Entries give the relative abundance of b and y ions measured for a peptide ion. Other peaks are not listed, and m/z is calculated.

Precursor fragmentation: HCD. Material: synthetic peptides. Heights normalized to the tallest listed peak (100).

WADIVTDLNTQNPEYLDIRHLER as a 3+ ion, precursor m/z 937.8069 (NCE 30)
<pre>
175.119 -> I=13.3 = y1,
258.124 -> I=15.9 = b2,
304.162 -> I=1.0 = y2,
373.151 -> I=54.4 = b3,
412.248 -> I=7.7 = y6^2,
486.235 -> I=12.1 = b4,
554.305 -> I=6.5 = y4,
585.303 -> I=6.3 = b5,
607.836 -> I=2.9 = y9^2,
720.883 -> I=14.9 = y11^2,
777.905 -> I=10.0 = y12^2,
801.378 -> I=1.6 = b7,
823.490 -> I=36.3 = y6,
841.934 -> I=6.1 = y13^2,
892.458 -> I=17.6 = y14^2,
949.479 -> I=33.6 = y15^2,
1006.021 -> I=55.0 = y16^2,
1063.535 -> I=35.2 = y17^2,
1114.059 -> I=100.0 = y18^2,
1163.593 -> I=68.5 = y19^2,
1214.664 -> I=2.8 = y9,
1220.135 -> I=13.4 = y20^2,
1277.648 -> I=30.3 = y21^2,
1313.167 -> I=11.3 = y22^2
</pre>

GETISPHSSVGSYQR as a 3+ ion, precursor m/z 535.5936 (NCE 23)
<pre>
175.119 -> I=4.1 = y1,
187.071 -> I=33.4 = b2,
288.119 -> I=16.9 = b3,
466.241 -> I=2.9 = y3,
488.235 -> I=3.5 = b5,
510.746 -> I=24.9 = y9^2,
526.754 -> I=13.6 = b11^2,
553.273 -> I=4.1 = y4,
559.273 -> I=27.9 = y10^2,
602.789 -> I=60.9 = y11^2,
610.294 -> I=21.9 = y5,
659.331 -> I=31.3 = y12^2,
709.855 -> I=100.0 = y13^2,
883.427 -> I=5.0 = y8
</pre>

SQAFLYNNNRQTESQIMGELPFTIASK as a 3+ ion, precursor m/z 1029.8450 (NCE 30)
<pre>
147.113 -> I=5.8 = y1,
216.098 -> I=100.0 = b2,
234.145 -> I=16.7 = y2,
287.135 -> I=93.8 = b3,
305.182 -> I=33.1 = y3,
418.266 -> I=12.9 = y4,
434.203 -> I=27.5 = b4,
519.314 -> I=24.8 = y5,
547.287 -> I=19.6 = b5,
710.351 -> I=5.7 = b6,
763.435 -> I=97.4 = y7,
827.384 -> I=5.4 = b14^2,
876.519 -> I=29.5 = y8,
891.414 -> I=11.9 = b15^2,
1062.583 -> I=54.7 = y10,
1193.623 -> I=52.7 = y11,
1208.581 -> I=5.5 = b10,
1271.124 -> I=13.4 = y22^2,
1306.708 -> I=16.9 = y12,
1336.639 -> I=9.9 = b11,
1437.687 -> I=15.8 = b12
</pre>

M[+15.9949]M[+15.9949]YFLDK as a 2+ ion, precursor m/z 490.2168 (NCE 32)
<pre>
147.113 -> I=73.9 = y1,
262.140 -> I=100.0 = y2,
295.078 -> I=47.6 = b2,
375.224 -> I=64.6 = y3,
416.699 -> I=16.5 = y6^2,
458.141 -> I=21.6 = b3,
522.292 -> I=72.8 = y4,
605.210 -> I=16.1 = b4,
685.356 -> I=85.7 = y5,
718.294 -> I=1.9 = b5,
832.391 -> I=15.3 = y6
</pre>

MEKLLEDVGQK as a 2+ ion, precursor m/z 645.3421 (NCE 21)
<pre>
147.113 -> I=13.0 = y1,
261.090 -> I=22.2 = b2,
332.193 -> I=20.1 = y3,
389.185 -> I=32.5 = b3,
431.261 -> I=67.7 = y4,
502.269 -> I=46.0 = b4,
515.301 -> I=100.0 = y9^2,
546.288 -> I=29.7 = y5,
579.822 -> I=14.7 = y10^2,
615.353 -> I=29.9 = b5,
675.331 -> I=43.6 = y6,
744.396 -> I=21.4 = b6,
788.415 -> I=87.5 = y7,
859.423 -> I=50.1 = b7,
901.499 -> I=73.6 = y8,
958.491 -> I=13.3 = b8,
1029.594 -> I=20.0 = y9,
1143.571 -> I=6.0 = b10
</pre>